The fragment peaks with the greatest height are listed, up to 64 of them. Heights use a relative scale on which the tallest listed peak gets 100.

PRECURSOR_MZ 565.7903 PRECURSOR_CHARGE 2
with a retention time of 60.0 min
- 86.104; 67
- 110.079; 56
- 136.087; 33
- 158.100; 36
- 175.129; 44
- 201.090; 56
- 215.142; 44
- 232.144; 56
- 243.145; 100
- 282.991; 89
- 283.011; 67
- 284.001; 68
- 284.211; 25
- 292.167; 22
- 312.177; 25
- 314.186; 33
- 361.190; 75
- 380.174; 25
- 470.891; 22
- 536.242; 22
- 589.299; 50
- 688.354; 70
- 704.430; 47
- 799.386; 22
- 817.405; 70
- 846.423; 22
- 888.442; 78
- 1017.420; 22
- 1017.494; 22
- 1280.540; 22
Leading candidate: IEAEVIN[Deamidated]EGR
Estimated probability: 98%
Chemical formula: C47H79N13O19
Theoretical neutral mass: 1129.5615 Da
Precursor error: +4.0 ppm
Matched intensity: 35%
Bonds covered: 7 of 9
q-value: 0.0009
Source protein: Large ribosomal subunit protein bL21 (rplU, P56046)
Position in protein: 60-69
Organism: Helicobacter pylori
Observed mass: 1129.566 Da
Order taken from the database: I6-N7, G9-R10
Identified fragments:
232.14 y2
361.19 y3
589.30 y5
688.35 y6
817.41 y7
888.44 y8
1017.49 y9
799.39 y7-H2O
215.14 a2

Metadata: Experimental condition: organism: Helicobacter pylori. Proteolysis: trypsin.